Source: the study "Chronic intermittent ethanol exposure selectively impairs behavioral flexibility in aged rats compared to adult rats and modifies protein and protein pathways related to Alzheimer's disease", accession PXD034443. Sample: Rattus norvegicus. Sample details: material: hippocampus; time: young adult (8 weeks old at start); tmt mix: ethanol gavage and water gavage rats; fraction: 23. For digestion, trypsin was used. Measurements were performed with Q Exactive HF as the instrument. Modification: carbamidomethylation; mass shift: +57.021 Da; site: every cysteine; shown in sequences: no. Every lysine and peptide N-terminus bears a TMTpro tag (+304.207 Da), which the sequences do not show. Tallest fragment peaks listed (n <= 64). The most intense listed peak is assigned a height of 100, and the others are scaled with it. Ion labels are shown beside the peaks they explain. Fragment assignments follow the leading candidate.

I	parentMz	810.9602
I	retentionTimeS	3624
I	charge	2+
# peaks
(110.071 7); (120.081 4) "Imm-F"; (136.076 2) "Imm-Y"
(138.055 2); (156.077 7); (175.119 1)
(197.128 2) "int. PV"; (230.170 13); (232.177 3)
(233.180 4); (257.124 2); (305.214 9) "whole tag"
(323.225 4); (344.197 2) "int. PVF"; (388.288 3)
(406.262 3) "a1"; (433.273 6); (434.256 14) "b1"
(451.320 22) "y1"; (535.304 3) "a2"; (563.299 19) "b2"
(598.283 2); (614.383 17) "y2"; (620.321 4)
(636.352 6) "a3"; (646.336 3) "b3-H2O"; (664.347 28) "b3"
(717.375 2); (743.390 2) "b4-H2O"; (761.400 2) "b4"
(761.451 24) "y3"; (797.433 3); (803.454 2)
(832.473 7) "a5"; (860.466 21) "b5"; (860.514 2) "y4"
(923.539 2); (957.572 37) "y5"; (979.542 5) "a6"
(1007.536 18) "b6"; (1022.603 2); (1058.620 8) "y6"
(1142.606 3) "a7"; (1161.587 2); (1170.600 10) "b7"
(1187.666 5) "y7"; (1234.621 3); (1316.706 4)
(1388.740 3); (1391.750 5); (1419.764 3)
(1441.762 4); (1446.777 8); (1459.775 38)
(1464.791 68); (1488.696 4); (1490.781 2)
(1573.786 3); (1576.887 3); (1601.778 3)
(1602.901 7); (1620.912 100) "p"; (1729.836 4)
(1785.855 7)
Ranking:
- EETPVFYK - confident
Formula: C64[13C]14H119N11[15N]4O21 | Monoisotopic mass: 1619.9056 Da | Matched intensity: 61% | Backbone bonds with an ion: 7 of 7 | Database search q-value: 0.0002 | Measured neutral mass: 1619.906 Da